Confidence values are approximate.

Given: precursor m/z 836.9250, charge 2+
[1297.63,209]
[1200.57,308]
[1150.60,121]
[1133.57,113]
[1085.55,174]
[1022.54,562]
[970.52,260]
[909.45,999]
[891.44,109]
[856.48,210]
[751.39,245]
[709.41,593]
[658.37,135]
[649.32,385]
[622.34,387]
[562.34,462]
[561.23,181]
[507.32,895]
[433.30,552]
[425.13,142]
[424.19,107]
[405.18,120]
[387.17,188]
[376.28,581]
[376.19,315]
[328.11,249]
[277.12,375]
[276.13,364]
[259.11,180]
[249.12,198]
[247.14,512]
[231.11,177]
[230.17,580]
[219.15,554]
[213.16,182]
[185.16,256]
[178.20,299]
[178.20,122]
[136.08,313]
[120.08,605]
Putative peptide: VFEFQLASEDMK[+229.1629]
How sure: 99%
Modified residues: a TMT 6/10/11-plex tag on K12
Molecular formula: C73[13C]4H118N15[15N]O23S
Calculated monoisotopic mass: 1671.8381 Da
Error: -1.6 ppm
Intensity explained: 61%
Cleavages seen: 9 of 11
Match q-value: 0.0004
Protein match: 3-alpha-hydroxysteroid dehydrogenase type 1 (Akr1c14, Q91WT7)
Stretches of unproven order: V1-F2, A7-S8
What each peak is:
120.08: Imm-F
219.15: a2
230.17: whole tag
247.14: b2
249.12: internal FE-CO
259.11: internal FE-H2O
276.13: internal FQ
277.12: internal FE
376.19: b3
376.28: y1
387.17: internal EFQ-H2O
405.18: internal EFQ
424.19: internal FEF
507.32: y2
622.34: y3
751.39: y4
891.44: y6-H2O
909.45: y6
1022.54: y7
1133.57: y8-NH3
1150.60: y8

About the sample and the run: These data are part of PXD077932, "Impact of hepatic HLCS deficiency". The origin of the sample is Mus musculus. Recorded for this sample: run type: fraction series; material: liver; genotype: Hlcs floxed; time: 24 h fasted; tmt mix: eGFP-injected control and iCre-injected Hlcs liver knockout; fraction: 14. Proteins were digested with trypsin. Fragment spectra were generated by HCD and measured on Orbitrap Fusion Lumos.